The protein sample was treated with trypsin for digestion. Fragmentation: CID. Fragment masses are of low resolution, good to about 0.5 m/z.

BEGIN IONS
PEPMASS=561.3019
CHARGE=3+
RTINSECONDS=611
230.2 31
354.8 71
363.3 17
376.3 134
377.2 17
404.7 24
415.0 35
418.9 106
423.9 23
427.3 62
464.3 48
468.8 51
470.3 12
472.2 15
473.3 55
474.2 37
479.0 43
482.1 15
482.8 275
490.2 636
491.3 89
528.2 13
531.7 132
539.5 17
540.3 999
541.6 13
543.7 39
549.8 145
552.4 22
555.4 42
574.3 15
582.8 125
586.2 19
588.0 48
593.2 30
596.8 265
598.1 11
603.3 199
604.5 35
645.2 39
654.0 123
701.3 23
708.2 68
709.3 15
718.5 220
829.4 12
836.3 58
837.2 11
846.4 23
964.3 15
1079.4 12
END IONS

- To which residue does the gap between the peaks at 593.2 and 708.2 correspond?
  Peak-to-peak difference 115.0; matches aspartate (D), residue mass 115.0.

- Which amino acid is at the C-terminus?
  Lysine (K)

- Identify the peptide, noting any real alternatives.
  (+229.16)-PHEDQQDINK(+229.16) - 99%

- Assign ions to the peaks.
  354.8 [b4^2+]; 376.3 [y1]; 377.2 [y1 isotope]; 418.9 [b5^2+]; 423.9 [y5^2+]; 464.3 [b2]; 473.3 [y2-17]; 482.8 [b6^2+]; 490.2 [y2]; 491.3 [y2 isotope]; 531.7 [b7-17^2+ or b7-18^2+]; 540.3 [b7^2+]; 555.4 [precursor-18^3+]; 593.2 [b3]; 596.8 [b8^2+]; 603.3 [y3]; 604.5 [y3 isotope]; 654.0 [b9^2+]; 701.3 [y4-17]; 708.2 [b4]; 709.3 [b4 isotope]; 718.5 [y4]; 836.3 [b5]; 837.2 [b5 isotope]; 846.4 [y5]; 1079.4 [b7]

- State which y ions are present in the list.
  y1, y2, y3, y4 and y5.

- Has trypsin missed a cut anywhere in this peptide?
  No missed sites.

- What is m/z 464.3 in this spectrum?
  The peak at m/z 464.3 is the ion b2, which here means the first 2 residues (PH), charge 1+.